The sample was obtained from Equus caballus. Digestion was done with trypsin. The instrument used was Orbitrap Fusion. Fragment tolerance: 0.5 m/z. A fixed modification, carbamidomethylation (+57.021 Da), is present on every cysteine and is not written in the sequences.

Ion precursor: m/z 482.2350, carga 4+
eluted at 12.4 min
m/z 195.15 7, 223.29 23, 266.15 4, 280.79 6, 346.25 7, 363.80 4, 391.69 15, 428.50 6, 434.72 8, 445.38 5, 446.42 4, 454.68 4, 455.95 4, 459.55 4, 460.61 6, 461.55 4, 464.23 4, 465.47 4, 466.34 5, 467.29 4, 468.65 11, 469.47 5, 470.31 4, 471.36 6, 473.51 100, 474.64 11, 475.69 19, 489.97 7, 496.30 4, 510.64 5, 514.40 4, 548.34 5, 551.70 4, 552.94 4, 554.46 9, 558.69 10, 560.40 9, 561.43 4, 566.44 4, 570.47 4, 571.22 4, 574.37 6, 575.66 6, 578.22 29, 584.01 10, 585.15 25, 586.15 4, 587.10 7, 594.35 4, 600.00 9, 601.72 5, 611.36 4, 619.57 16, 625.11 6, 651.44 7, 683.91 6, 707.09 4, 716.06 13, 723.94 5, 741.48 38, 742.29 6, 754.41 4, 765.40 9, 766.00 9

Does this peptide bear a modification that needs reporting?
None to report.

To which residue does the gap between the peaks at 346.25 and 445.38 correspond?
The match is valine (V): gap 99.13, residue mass 99.07.

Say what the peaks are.
741.48: b14 2+, 223.29: y4 2+, 619.57: b12 2+, 391.69: y11 3+, 716.06: y13 2+, 584.01: b11 2+, 558.69: y10 2+, 554.46: y15 3+, 560.40: y5, 765.40: y14 2+, 434.72: y12 3+, 346.25: y3, 195.15: b2, 445.38: y4, 266.15: b3, 561.43: y5 iso1, 754.41: b7, 496.30: b5

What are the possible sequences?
{"GHAMVEEGHFAAEDVKAK": 0.99}

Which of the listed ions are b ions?
b2, b3, b5, b7, b11, b12 and b14.